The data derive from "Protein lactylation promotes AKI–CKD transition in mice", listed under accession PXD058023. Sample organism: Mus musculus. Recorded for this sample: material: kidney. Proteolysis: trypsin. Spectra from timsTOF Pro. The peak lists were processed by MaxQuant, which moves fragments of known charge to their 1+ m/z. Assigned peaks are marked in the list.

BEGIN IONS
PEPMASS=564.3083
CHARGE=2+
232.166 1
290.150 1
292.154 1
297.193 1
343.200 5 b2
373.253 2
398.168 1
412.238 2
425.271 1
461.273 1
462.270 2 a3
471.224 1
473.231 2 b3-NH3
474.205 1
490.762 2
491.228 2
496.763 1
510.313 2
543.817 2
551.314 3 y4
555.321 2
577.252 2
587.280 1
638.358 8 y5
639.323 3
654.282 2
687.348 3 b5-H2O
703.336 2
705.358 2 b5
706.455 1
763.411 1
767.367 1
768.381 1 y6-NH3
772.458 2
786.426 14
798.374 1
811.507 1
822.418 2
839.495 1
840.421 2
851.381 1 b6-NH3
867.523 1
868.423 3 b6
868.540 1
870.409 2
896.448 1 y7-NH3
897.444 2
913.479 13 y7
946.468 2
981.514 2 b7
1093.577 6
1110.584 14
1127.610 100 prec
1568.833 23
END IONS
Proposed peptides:
* K(hib)QFSQYIK | 90%
Precursor error: -0.2 ppm | Explained intensity: 56% | Cleavages seen: 7 of 7 | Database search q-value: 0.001 | From protein: Large ribosomal subunit protein uL18 (Rpl5, P47962) | Protein's organism: Mus musculus | Residues the ladder does not order: none